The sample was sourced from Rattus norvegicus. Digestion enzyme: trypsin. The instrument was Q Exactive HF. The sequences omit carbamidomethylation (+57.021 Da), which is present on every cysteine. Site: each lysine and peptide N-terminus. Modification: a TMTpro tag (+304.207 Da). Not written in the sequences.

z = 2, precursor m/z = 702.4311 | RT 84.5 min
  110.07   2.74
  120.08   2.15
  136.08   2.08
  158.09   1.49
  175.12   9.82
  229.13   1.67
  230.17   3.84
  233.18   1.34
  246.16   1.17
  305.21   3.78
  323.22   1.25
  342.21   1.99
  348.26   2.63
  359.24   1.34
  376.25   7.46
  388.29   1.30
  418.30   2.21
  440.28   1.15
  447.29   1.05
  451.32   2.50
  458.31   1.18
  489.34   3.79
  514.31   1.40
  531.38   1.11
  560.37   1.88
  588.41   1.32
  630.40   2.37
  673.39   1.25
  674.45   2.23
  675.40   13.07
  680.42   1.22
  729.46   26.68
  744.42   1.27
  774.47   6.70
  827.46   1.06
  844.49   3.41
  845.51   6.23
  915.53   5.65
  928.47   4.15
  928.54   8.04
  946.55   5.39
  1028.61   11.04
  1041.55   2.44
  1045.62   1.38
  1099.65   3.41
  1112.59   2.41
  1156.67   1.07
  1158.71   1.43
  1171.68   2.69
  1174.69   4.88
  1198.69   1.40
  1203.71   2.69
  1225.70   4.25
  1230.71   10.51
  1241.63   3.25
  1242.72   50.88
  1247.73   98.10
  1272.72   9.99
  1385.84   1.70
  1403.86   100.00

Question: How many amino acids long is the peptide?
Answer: Length: 11 residues.

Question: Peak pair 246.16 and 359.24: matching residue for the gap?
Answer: Here the gap is 113.08, a match for leucine or isoleucine (L/I) with its residue mass of 113.08.

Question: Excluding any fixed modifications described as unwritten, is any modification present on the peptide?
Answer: None to report.

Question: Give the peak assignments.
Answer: 175.12 y1, 246.16 y2, 359.24 y3, 458.31 y4, 630.40 y6, 729.46 y7, 844.49 y8, 915.53 y9, 1028.61 y10, 376.25 b1, 489.34 b2, 560.37 b3, 675.40 b4, 774.47 b5, 845.51 b6, 946.55 b7, 1045.62 b8, 1158.71 b9, 158.09 y1-NH3, 229.13 y2-NH3, 342.21 y3-NH3, 827.46 y8-NH3, 928.54 b7-H2O, 348.26 a1, 1403.86 precursor, 305.21 intact tag

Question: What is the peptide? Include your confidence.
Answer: ALADVATVLAR (confidence 0.99)

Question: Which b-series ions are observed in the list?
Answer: b1, b2, b3, b4, b5, b6, b7, b8 and b9.